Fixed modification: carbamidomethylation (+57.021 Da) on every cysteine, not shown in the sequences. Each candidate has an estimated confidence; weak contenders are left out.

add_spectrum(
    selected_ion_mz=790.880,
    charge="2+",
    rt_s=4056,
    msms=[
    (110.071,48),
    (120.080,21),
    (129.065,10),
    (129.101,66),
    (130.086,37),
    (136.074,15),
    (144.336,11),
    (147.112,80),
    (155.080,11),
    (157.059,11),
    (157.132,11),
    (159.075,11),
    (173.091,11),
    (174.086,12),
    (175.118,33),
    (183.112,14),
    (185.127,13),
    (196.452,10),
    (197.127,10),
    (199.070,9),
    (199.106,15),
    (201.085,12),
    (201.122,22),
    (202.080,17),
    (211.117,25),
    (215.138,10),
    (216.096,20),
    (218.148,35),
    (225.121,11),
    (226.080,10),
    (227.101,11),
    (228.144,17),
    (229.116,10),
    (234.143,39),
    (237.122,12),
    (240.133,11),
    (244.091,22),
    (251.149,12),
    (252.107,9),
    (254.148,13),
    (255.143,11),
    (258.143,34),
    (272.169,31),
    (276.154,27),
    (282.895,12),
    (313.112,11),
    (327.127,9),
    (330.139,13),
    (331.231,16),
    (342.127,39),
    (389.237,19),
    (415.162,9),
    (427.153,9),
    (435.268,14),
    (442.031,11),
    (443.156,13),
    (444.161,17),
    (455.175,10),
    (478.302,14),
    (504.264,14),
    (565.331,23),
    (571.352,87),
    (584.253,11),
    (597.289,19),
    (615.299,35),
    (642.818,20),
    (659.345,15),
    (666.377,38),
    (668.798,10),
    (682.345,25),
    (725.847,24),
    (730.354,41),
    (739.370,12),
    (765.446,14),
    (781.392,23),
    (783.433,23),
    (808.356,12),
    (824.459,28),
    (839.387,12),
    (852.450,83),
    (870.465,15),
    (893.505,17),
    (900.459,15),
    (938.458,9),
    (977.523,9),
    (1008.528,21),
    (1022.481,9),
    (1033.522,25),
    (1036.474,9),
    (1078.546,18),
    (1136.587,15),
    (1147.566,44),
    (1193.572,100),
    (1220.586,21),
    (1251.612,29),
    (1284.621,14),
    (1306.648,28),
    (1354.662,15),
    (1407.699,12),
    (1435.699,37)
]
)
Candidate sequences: {"NSQDQDQVTSFIAK": "99%"}
Mods: none | Calculated monoisotopic mass: 1579.7478 Da | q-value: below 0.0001 | Protein match: GTPase IMAP family member 8 (A0A671WNB1) | Position in protein: 178-191 | Species: Sparus aurata | Observed mass: 1579.745 Da | Order taken from the database: N1-S2
Peak assignments: 120.080 (immonium F); 129.101 (y1-H2O); 130.086 (y1-NH3); 147.112 (y1); 174.086 (a2); 201.122 (y2-NH3); 202.080 (b2); 218.148 (y2); 313.112 (b3-NH3); 330.139 (b3); 331.231 (y3); 427.153 (b4-H2O); 478.302 (y4); 565.331 (y5); 666.377 (y6); 765.446 (y7); 893.505 (y8); 1008.528 (y9); 1136.587 (y10); 1251.612 (y11)

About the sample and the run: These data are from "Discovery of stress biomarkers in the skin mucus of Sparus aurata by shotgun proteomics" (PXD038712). Taxonomy: Sparus aurata. Experimental condition: material: skin mucus; treatment: hypoxia. Digestion of the proteins employed trypsin. The peptides were measured on Q Exactive.